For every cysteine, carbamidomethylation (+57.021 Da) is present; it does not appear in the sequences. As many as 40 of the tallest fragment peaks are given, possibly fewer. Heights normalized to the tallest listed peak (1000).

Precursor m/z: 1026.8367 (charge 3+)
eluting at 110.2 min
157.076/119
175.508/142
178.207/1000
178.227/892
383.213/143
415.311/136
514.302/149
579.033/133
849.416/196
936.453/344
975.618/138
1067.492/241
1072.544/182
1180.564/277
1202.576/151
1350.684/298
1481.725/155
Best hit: ITWIEGK[GG]EPGCETIGLLMSSMDDLIR
Posterior probability: 60%
Runners-up: anything else (prob. 40%)
Measured neutral mass: 3077.488 Da
Assigned peaks: 849.416 (y7), 936.453 (y8), 1067.492 (y9), 1180.564 (y10), 1350.684 (y12), 514.302 (b4), 383.213 (b3-H2O)

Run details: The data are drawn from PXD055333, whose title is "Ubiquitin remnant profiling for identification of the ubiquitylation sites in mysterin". Taxon: Homo sapiens. Conditions of this sample: strain: HEK293T; material: cells; genotype: mysterin RING finger mutant (H4014N) overexpression; extract: K-ε-GG ubiquitin remnant peptide enrichment. Enzyme used for proteolysis: trypsin. Acquisition: HCD on Orbitrap Fusion Lumos.